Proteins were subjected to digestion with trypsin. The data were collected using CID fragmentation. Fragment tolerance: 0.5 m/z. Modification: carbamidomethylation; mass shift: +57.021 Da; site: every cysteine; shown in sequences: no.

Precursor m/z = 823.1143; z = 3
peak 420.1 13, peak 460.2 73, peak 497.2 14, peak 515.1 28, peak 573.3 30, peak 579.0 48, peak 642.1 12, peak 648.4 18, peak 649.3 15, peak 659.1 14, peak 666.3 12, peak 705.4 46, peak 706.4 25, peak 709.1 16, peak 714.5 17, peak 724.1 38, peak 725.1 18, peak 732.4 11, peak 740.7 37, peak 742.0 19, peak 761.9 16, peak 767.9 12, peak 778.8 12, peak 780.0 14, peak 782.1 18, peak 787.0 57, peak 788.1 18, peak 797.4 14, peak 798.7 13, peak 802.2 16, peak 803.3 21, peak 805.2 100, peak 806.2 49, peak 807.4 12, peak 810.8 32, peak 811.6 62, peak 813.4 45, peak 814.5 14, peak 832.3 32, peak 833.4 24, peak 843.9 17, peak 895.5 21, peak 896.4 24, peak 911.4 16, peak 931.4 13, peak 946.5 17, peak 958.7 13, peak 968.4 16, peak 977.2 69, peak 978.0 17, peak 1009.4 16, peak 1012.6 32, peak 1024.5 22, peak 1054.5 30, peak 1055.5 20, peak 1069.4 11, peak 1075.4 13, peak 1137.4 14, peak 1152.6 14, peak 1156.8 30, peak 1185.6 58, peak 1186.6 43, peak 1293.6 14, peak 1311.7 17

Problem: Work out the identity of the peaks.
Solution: y19(2+) 977.2 | y15(2+) 787.0 | y11(2+) 579.0 | y7 705.4 | y20(2+) 1012.6 | y11 1156.8 | b6 515.1 | y7 13C 706.4 | y8 833.4 | b11 1024.5 | b10 895.5 | y6 648.4 | y9 946.5 | b14 1311.7 | y16(2+) 843.9 | b16(2+) 761.9 | b6-H2O 497.2 | y4 420.1 | b22(2+) 1075.4 | y13(2+) 666.3 | y21(2+) 1069.4

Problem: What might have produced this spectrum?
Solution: {"GDGTLAPVAIELSSPLIQGDLTTAK": "99%"}

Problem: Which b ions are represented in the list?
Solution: b6, b10, b11, b14, b16 and b22.

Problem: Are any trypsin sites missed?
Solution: No missed cleavages.

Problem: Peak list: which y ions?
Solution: y4, y6, y7, y8, y9, y11, y13, y15, y16, y19, y20 and y21.